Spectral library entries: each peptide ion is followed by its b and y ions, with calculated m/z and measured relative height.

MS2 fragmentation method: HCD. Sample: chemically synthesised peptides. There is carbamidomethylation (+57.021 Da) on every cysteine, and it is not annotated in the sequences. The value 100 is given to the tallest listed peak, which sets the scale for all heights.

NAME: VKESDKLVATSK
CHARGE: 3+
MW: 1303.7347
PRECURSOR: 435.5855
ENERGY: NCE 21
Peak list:
• (147.113;3) y1
• (228.171;11) b2
• (234.145;3) y2
• (253.153;2) y5²⁺
• (309.695;10) y6²⁺
• (335.193;6) y3
• (344.187;6) b6²⁺
• (357.213;3) b3
• (373.742;9) y7²⁺
• (400.729;20) b7²⁺
• (406.230;26) y4
• (431.256;1) y8²⁺
• (444.245;1) b4
• (450.263;12) b8²⁺
• (474.772;11) y9²⁺
• (485.782;2) b9²⁺
• (505.298;32) y5
• (536.306;1) b10²⁺
• (539.293;100) y10²⁺
• (559.272;7) b5
• (579.822;2) b11²⁺
• (603.340;45) y11²⁺
• (618.382;11) y6
• (687.367;13) b6
• (746.477;1) y7
• (800.451;3) b7

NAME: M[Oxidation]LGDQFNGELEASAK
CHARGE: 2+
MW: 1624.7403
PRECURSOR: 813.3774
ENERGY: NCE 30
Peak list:
• (147.113;30) y1
• (218.150;16) y2
• (261.127;74) b2
• (305.182;37) y3
• (318.148;19) b3
• (376.219;50) y4
• (433.175;33) b4
• (505.262;28) y5
• (561.234;19) b5
• (618.346;35) y6
• (683.318;3) y13²⁺
• (708.302;10) b6
• (747.388;10) y7
• (804.410;100) y8
• (918.453;82) y9
• (1065.521;81) y10
• (1193.580;29) y11
• (1250.536;4) b11
• (1308.607;25) y12
• (1365.628;89) y13

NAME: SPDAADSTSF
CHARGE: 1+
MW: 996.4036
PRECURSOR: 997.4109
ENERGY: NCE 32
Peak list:
• (185.092;26) b2
• (300.119;100) b3
• (371.156;98) b4
• (442.193;77) b5
• (557.220;87) b6
• (644.252;27) b7

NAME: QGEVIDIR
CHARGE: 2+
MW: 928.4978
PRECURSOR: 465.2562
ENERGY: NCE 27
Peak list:
• (175.119;7) y1
• (186.087;4) b2
• (258.661;2) y4²⁺
• (288.203;100) y2
• (308.195;2) y5²⁺
• (315.130;6) b3
• (372.716;1) y6²⁺
• (403.230;42) y3
• (414.198;1) b4
• (516.314;42) y4
• (527.282;1) b5
• (615.382;19) y5
• (642.309;1) b6
• (744.425;9) y6
• (755.393;1) b7
• (801.446;8) y7

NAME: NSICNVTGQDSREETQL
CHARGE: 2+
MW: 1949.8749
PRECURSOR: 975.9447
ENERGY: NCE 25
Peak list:
• (202.082;17) b2
• (260.160;15) y2
• (315.166;32) b3
• (361.208;14) y3
• (475.197;19) b4
• (589.240;7) b5
• (688.308;31) b6
• (775.394;5) y6
• (789.356;9) b7
• (795.844;3) b14²⁺
• (818.865;7) y14²⁺
• (846.368;10) b15²⁺
• (846.377;10) b8
• (862.427;25) y7
• (910.397;9) b16²⁺
• (974.436;5) b9
• (977.453;25) y8
• (1089.463;6) b10
• (1105.512;14) y9
• (1162.533;52) y10
• (1263.581;100) y11
• (1332.596;6) b12
• (1362.650;15) y12
• (1476.693;22) y13
• (1590.681;11) b14
• (1636.723;30) y14
• (1691.729;10) b15

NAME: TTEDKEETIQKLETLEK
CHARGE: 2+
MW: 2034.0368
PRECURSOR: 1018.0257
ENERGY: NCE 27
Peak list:
• (147.113;15) y1
• (203.103;22) b2
• (276.155;37) y2
• (389.239;27) y3
• (447.172;28) b4
• (490.287;74) y4
• (575.267;29) b5
• (619.330;38) y5
• (704.310;55) b6
• (732.414;47) y6
• (773.386;17) b13²⁺
• (794.943;100) y13²⁺
• (823.910;12) b14²⁺
• (833.352;48) b7
• (852.457;60) y14²⁺
• (860.509;46) y7
• (880.452;34) b15²⁺
• (916.978;33) y15²⁺
• (934.400;28) b8
• (944.973;74) b16²⁺
• (967.502;19) y16²⁺
• (988.567;59) y8
• (1047.484;45) b9
• (1101.651;28) y9
• (1175.543;35) b10
• (1202.699;52) y10
• (1303.638;13) b11
• (1331.742;45) y11
• (1416.722;25) b12
• (1460.784;60) y12
• (1545.764;35) b13
• (1588.879;11) y13
• (1646.812;8) b14

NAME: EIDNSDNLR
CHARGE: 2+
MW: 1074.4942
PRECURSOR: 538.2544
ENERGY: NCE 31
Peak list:
• (175.119;26) y1
• (243.134;10) b2
• (288.203;9) y2
• (402.246;20) y3
• (517.273;30) y4
• (604.305;49) y5
• (718.348;33) y6
• (833.375;100) y7

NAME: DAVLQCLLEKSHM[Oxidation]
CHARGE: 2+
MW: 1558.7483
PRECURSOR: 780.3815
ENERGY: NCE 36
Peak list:
• (166.053;21) y1
• (187.071;61) b2
• (286.140;100) b3
• (303.112;16) y2
• (390.144;18) y3
• (399.224;18) b4
• (517.244;5) y8²⁺
• (518.239;15) y4
• (581.273;4) y9²⁺
• (637.815;12) y10²⁺
• (647.282;14) y5
• (687.349;7) y11²⁺
• (722.868;9) y12²⁺
• (760.366;16) y6
• (800.397;3) b7
• (873.450;10) y7
• (913.481;3) b8
• (1033.480;20) y8
• (1161.539;7) y9
• (1274.623;7) y10

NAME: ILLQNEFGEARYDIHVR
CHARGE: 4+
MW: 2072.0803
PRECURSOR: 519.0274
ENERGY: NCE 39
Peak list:
• (175.119;75) y1
• (206.127;21) y3²⁺
• (227.175;84) b2
• (262.669;14) y4²⁺
• (274.187;20) y2
• (340.259;5) b3
• (343.858;2) y8³⁺
• (401.714;2) y6²⁺
• (411.246;25) y3
• (479.764;5) y7²⁺
• (515.283;68) y8²⁺
• (524.330;83) y4
• (579.804;11) y9²⁺
• (582.361;2) b5
• (608.315;100) y10²⁺
• (636.341;2) b11²⁺
• (639.357;11) y5
• (681.849;70) y11²⁺
• (711.404;2) b6
• (746.371;23) y12²⁺
• (802.421;15) y6
• (803.392;63) y13²⁺
• (867.421;14) y14²⁺
• (923.963;2) y15²⁺

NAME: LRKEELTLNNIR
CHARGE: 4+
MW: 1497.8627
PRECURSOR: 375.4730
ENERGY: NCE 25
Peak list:
• (175.119;100) y1
• (270.192;7) b2
• (288.203;64) y2
• (290.840;8) b7³⁺
• (328.690;12) b5²⁺
• (385.232;32) b6²⁺
• (402.246;57) y3
• (422.256;27) y7²⁺
• (435.756;82) b7²⁺
• (492.298;23) b8²⁺
• (516.289;33) y4
• (527.330;8) b4
• (549.319;31) b9²⁺
• (606.341;5) b10²⁺
• (656.373;13) b5
• (769.457;18) b6
• (870.504;9) b7

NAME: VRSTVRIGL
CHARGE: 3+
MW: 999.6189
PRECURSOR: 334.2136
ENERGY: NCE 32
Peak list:
• (132.102;19) y1
• (189.123;13) y2
• (256.177;14) b2
• (343.209;5) b3
• (350.217;100) b6²⁺
• (406.759;5) b7²⁺
• (435.269;27) b8²⁺
• (444.257;34) b4
• (451.283;9) y8²⁺
• (458.309;63) y4
• (543.325;15) b5
• (557.377;23) y5
• (745.457;3) y7